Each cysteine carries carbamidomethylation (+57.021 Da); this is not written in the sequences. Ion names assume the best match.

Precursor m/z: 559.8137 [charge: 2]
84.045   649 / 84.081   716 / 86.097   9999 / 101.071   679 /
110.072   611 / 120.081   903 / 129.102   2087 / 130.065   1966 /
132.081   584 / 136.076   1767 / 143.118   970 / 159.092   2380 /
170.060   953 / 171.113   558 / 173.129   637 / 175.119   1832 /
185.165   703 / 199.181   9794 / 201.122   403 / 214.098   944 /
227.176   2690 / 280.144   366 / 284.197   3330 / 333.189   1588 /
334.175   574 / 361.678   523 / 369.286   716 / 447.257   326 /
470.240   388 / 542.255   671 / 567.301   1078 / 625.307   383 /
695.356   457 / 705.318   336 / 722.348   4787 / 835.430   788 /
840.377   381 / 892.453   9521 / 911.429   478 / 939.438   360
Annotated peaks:
m/z 84.045: immonium E-H2O
m/z 86.097: immonium L/I
m/z 136.076: immonium Y
m/z 143.118: IG-CO internal
m/z 171.113: IG internal
m/z 175.119: y1
m/z 199.181: a2
m/z 227.176: b2
m/z 280.144: y5++
m/z 284.197: b3
m/z 333.189: y3
m/z 334.175: GIY internal
m/z 361.678: y6++
m/z 542.255: y5-NH3
m/z 705.318: y6-NH3
m/z 722.348: y6
m/z 835.430: y7
m/z 892.453: y8
Match: LIGIYPEGTR
Assignment confidence: 0.99
Mods: none; Chemical formula: C51H83N13O15; Mass error: -0.3 ppm; Bond coverage: 6 of 9; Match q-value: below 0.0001; From protein: 1-acylglycerol-3-phosphate O-acyltransferase (FRAAL5087, Q0RFL5); Protein positions: 116-125; Organism: Frankia alni; Measured neutral mass: 1117.613 Da; Stretches of unproven order: P6-E7, G8-T9

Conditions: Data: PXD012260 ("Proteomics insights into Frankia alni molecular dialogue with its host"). The sample was obtained from Frankia alni ACN14a. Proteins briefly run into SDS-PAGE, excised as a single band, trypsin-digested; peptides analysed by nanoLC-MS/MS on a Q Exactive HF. Sample conditions: strain: ACN14a. Enzyme used for proteolysis: trypsin.